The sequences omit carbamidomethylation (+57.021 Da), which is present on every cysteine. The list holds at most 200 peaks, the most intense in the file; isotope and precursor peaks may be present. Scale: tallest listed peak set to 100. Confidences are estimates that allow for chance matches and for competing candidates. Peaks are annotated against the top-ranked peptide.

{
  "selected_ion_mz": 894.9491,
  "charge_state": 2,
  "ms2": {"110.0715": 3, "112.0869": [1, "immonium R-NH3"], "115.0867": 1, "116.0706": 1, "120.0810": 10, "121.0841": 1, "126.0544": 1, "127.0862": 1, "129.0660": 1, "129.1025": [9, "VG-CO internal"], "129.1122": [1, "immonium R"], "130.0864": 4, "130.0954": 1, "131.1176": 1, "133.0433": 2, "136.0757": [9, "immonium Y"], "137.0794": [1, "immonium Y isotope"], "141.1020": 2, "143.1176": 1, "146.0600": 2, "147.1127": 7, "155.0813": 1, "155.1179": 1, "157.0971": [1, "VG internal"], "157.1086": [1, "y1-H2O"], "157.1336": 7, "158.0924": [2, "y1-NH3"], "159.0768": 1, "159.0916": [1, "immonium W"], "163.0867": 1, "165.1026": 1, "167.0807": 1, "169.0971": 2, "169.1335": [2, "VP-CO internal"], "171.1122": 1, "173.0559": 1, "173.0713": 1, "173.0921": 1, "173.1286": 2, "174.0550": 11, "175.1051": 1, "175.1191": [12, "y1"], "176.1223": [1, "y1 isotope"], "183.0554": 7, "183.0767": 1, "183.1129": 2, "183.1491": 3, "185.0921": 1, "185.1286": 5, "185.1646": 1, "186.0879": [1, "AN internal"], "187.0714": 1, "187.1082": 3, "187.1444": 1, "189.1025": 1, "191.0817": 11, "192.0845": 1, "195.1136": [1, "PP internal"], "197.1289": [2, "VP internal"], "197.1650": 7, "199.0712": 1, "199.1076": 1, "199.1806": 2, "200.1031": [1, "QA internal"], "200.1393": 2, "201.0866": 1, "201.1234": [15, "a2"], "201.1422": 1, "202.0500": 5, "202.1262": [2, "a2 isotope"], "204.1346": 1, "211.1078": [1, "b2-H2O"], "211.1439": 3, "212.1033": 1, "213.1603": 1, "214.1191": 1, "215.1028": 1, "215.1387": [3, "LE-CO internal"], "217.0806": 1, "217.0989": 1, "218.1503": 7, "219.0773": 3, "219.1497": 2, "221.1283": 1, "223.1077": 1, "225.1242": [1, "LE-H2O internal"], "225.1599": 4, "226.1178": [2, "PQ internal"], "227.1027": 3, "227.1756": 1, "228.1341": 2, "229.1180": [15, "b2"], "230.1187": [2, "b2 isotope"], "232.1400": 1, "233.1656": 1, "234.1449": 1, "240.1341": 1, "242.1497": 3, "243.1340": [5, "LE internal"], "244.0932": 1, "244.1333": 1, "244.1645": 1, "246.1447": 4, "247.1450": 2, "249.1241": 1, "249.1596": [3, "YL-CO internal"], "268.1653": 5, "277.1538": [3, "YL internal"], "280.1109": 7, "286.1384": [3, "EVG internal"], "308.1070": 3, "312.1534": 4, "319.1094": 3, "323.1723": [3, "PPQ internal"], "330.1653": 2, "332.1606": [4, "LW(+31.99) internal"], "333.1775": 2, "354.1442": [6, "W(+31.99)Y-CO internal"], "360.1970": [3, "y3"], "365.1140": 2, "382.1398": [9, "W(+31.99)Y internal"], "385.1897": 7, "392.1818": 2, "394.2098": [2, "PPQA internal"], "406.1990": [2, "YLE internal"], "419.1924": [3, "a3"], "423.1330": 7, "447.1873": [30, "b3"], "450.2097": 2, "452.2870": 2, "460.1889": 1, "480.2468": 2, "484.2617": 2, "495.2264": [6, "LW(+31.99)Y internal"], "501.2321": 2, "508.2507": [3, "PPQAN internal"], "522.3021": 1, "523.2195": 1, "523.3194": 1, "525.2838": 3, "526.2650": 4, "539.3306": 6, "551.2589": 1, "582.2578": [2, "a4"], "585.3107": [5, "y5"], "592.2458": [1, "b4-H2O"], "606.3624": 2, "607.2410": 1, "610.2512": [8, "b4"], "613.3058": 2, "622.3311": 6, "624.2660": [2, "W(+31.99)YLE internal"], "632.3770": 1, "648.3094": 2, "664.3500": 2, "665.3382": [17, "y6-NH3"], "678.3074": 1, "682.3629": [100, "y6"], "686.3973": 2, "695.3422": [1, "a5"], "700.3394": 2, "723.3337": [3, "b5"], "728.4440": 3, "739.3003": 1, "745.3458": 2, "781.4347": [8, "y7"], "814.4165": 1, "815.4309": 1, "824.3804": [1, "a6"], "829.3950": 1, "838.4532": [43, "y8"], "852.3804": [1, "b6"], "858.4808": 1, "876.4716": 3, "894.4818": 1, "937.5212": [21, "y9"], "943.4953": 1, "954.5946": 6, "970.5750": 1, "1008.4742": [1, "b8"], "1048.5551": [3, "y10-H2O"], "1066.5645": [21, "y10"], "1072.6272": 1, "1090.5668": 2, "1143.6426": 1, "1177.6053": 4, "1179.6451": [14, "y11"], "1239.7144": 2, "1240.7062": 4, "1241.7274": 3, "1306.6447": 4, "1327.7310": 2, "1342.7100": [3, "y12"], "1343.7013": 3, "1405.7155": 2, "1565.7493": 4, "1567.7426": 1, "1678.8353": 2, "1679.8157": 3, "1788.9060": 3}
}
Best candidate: DLW(+31.99)YLEVGVPPQANR, 90%
Elemental formula: C81H121N21O25 | Monoisotopic mass: 1787.8842 Da | Error: -0.3 ppm | Explained intensity: 57% | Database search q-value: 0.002 | Measured neutral mass: 1787.884 Da

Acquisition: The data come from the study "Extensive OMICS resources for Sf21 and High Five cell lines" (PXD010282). Organisms in this study: Spodoptera frugiperda and Trichoplusia ni. Sample details: strain: Sf21; material: cells; extract: tryptic peptides, high pH reversed-phase prefractionated; method: MaxQuant Andromeda peak list, HCD FTMS. The peptides result from digestion with trypsin. Peaks come from MaxQuant's processed lists, in which most multiply charged fragments are given as 1+.